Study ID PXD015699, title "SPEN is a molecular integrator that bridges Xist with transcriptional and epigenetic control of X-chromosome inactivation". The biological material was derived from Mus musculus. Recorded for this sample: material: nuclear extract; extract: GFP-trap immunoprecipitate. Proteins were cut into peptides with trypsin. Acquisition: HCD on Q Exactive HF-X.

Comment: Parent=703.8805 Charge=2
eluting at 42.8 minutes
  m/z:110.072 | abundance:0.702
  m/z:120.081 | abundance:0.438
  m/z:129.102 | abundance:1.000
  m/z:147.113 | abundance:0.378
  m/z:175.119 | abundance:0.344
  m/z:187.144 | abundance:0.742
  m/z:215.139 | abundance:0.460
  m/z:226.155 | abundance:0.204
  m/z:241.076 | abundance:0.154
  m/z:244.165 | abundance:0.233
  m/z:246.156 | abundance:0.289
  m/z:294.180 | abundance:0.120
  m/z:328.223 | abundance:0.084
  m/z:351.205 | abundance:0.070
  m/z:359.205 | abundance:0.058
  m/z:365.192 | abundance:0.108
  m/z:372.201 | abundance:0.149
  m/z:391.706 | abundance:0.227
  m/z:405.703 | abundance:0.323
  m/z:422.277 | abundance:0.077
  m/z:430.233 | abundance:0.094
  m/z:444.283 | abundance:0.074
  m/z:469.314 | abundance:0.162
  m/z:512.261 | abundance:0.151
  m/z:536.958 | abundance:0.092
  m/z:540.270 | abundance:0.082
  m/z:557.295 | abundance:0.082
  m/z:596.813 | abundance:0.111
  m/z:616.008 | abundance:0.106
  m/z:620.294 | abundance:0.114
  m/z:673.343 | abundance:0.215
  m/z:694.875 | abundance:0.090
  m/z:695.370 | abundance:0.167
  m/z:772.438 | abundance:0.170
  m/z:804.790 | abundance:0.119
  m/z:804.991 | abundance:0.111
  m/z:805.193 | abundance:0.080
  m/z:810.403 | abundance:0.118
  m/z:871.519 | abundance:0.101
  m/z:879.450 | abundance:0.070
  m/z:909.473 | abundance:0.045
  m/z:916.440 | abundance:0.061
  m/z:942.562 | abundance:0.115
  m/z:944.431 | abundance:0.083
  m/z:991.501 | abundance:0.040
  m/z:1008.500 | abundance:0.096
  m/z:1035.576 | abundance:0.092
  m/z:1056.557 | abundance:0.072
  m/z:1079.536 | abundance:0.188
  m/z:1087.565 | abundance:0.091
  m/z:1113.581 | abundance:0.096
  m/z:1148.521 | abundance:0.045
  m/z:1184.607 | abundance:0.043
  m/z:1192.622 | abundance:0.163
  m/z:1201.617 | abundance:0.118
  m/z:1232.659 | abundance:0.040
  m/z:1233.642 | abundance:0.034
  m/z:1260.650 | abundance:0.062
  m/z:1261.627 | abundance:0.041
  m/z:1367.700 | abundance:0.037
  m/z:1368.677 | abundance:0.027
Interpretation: TILAENDEVKFK
Conf.: almost certain
Modified residues: none; Formula: C63H103N15O21; Bonds covered: 7 of 11; Protein: Protein Jade-1 (Jade1, Q6ZPI0); Residues: 352-363; Organism: Mus musculus; Residues whose order the peaks leave open: T1-I2, N6-V9
Fragment ions:
mz,ion
120.081,imm F
129.102,y(1)-H2O+
147.113,y(1)+
187.144,a(2)+
215.139,b(2)+
294.180,y(2)+
328.223,b(3)+
422.277,y(3)+
540.270,y(9)++
557.295,b(10)++
596.813,y(10)++
694.875,precursor-H2O++
695.370,precursor-NH3++
879.450,y(7)+
1008.500,y(8)+
1079.536,y(9)+
1113.581,b(10)+
1192.622,y(10)+
1232.659,a(11)+
1260.650,b(11)+
Apparently also in the isolation window: RPGQSFHVNSEVNSVLSPR, 3+, precursor 704.03. Ions: y(1)+ 175.119, y(3)+ 359.205, b(6)+ 673.343, b(7)+ 810.403, b(8)+ 909.473, y(11)+ 1201.617